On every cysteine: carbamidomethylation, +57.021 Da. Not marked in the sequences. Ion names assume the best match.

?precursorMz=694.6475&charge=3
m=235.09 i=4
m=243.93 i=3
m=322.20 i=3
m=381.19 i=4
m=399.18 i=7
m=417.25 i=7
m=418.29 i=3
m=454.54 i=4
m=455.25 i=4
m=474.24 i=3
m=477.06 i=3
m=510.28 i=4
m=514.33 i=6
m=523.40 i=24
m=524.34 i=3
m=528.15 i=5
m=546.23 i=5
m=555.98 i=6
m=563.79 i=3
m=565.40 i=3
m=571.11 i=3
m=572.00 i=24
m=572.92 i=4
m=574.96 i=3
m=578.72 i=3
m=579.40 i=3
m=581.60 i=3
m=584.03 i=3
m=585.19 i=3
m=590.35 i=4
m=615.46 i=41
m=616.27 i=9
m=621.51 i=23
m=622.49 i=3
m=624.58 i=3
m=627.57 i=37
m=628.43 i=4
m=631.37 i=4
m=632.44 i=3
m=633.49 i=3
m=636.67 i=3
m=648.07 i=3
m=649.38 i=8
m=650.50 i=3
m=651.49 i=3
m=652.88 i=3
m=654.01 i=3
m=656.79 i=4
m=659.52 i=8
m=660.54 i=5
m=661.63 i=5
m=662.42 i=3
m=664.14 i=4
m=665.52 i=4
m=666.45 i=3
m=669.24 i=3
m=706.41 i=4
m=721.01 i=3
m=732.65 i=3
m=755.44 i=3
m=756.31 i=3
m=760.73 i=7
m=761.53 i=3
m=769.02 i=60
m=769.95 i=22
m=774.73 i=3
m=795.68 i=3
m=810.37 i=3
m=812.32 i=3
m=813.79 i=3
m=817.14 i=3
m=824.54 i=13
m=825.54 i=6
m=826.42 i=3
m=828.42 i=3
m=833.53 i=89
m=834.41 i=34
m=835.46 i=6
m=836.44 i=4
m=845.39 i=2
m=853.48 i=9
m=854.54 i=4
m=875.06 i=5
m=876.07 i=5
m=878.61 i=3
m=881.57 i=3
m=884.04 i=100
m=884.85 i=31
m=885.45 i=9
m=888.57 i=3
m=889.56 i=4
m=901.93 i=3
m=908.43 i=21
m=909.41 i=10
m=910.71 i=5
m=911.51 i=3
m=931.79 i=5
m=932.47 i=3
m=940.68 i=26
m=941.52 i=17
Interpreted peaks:
417.25: b4
523.40: y9²⁺
546.23: b5
572.00: y10²⁺
615.46: y11²⁺
627.57: y16³⁺ or b11-H2O²⁺
706.41: b6
769.02: y13²⁺
824.54: y14-H2O²⁺
833.53: y14²⁺
853.48: b7
854.54: b7 M+1
884.04: y15²⁺
908.43: y8
909.41: y8 M+1
940.68: y16²⁺
Candidate sequences:
1) SDLTECFSPHPGAYFEPK [very high]
Mods: only the fixed ones
Calculated monoisotopic mass: 2080.9200 Da
Precursor error: +0.3 ppm
Cleavages seen: 9 of 17
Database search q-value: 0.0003
Source protein: Retrotransposon hot spot (RHS) protein (TCDM_11283, V5B5A2)
Protein positions: 474-491
Taxon: Trypanosoma cruzi
Observed mass: 2080.921 Da
Stretches of unproven order: S1-D2, P11-K18

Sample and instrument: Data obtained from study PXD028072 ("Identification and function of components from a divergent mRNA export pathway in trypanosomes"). The sample was sourced from Trypanosoma cruzi Dm28c. Sample conditions: strain: Dm28c; genotype: wild type. The digest was prepared with trypsin. Instrument = LTQ Orbitrap XL ETD. Expect fragment mass errors of up to 0.5 m/z.